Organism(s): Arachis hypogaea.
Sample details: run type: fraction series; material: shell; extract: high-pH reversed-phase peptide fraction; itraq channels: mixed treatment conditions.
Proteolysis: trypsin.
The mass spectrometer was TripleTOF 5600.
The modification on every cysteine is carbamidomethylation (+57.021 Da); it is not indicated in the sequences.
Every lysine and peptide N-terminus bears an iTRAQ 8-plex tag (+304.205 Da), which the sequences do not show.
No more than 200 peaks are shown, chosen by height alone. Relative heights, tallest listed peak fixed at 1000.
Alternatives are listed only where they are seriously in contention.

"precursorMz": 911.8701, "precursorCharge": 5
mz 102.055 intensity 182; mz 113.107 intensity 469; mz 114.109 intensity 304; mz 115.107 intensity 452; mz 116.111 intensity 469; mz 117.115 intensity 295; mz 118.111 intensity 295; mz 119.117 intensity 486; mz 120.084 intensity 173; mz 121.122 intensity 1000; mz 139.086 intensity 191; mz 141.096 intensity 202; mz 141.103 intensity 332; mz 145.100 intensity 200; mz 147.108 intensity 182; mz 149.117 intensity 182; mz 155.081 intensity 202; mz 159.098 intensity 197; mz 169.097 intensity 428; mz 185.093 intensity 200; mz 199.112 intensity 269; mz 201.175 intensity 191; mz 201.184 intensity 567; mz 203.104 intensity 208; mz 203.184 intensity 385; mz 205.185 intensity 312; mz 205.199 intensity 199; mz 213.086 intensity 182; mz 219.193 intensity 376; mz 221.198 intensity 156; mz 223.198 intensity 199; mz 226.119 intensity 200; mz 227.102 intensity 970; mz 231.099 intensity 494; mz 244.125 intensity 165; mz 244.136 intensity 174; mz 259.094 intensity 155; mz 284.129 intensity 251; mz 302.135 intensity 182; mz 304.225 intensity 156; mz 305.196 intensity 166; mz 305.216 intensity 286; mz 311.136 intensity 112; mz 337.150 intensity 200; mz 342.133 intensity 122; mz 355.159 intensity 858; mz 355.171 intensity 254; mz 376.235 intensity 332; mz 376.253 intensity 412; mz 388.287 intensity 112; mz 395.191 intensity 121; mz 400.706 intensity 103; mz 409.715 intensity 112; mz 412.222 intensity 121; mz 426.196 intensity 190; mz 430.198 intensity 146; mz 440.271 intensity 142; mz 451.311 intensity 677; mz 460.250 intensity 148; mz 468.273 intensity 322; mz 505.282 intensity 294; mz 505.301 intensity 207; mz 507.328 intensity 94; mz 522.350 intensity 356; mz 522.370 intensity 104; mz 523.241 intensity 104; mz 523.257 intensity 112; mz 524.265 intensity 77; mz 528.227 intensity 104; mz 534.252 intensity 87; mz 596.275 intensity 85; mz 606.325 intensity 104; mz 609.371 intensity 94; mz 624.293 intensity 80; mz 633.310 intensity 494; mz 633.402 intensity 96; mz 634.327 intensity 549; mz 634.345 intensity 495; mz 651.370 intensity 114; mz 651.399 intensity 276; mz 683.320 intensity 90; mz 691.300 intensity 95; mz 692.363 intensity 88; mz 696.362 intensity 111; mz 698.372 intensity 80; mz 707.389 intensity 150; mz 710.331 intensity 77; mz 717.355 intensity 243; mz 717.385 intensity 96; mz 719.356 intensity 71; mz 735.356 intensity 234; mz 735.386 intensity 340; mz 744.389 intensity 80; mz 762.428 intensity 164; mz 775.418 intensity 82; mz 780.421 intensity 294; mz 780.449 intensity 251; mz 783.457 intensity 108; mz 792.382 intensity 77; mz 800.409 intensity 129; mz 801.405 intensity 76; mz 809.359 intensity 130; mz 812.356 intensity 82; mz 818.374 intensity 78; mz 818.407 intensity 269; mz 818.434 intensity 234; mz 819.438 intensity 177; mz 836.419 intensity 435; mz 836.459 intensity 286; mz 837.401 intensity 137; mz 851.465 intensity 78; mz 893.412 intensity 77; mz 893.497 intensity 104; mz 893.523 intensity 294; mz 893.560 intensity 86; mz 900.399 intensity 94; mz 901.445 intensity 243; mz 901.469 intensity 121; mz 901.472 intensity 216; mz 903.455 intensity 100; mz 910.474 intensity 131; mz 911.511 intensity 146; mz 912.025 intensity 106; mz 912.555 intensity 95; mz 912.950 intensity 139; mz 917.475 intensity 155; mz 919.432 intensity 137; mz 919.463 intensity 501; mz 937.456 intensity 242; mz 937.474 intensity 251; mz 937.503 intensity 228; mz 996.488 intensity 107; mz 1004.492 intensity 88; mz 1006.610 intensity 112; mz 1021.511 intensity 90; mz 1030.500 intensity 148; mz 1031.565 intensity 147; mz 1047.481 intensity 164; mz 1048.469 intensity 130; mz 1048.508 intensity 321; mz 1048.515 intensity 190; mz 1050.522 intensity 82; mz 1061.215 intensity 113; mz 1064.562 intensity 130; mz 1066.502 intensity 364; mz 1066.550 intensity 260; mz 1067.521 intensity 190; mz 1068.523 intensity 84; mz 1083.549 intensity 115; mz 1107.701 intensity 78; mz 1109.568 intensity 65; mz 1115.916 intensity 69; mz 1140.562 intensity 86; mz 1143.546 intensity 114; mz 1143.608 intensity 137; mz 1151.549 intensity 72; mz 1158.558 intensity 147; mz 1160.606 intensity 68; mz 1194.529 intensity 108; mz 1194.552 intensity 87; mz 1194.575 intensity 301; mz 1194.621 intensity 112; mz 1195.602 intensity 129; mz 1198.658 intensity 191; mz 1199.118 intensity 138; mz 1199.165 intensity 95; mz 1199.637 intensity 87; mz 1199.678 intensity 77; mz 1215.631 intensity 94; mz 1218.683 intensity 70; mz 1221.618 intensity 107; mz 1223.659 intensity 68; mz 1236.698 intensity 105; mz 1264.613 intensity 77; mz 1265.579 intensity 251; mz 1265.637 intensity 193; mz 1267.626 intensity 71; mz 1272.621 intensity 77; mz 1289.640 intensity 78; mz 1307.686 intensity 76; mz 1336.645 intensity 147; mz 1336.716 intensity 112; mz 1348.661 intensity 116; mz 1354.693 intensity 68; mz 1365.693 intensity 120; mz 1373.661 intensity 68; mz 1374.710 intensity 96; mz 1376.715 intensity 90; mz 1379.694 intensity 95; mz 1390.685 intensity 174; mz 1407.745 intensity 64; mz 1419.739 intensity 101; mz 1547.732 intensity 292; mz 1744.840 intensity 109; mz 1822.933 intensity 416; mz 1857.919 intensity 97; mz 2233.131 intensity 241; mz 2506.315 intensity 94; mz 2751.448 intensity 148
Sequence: AEETTTEQAATEAPAPEQPATEEAKEETIIEEAK
Posterior probability: 0.99
Mods: only the fixed ones; Formula: C173[13C]21H316N47[15N]3O74; Calculated mass: 4554.3117 Da; Mass error: +0.5 ppm; Explained intensity: 35%; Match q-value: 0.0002; Precursor neutral mass: 4554.314 Da; Stretches of unproven order: T11-A15, P16-Q18, P19-E26, E27-T28
What each peak is: 451.31: y1 | 522.35: y2 | 651.40: y3 | 780.45: y4 | 893.52: y5 | 1006.61: y6 | 1236.70: y8 | 1198.66: y16(2+) | 917.48: y19(3+) | 376.25: b1 | 505.30: b2 | 634.33: b3 | 735.39: b4 | 836.42: b5 | 937.47: b6 | 1066.50: b7 | 1194.58: b8 | 1265.64: b9 | 1336.65: b10 | 762.43: y4-H2O | 1218.68: y8-H2O | 2506.32: y17-H2O | 818.41: b5-H2O | 919.46: b6-H2O | 1048.51: b7-H2O | 1822.93: b29-H2O(2+) | 707.39: a4 | 302.14: int. ATE | 337.15: int. PEQ-H2O | 355.16: int. PEQ | 395.19: int. PAPE | 426.20: int. APEQ | 528.23: int. PATEE | 624.29: int. PEQPAT | 102.06: immonium E | 113.11: reporter ion | 114.11: reporter ion | 115.11: reporter ion | 116.11: reporter ion | 117.12: reporter ion | 118.11: reporter ion | 119.12: reporter ion | 121.12: reporter ion | 1199.17: y16(2+) isotope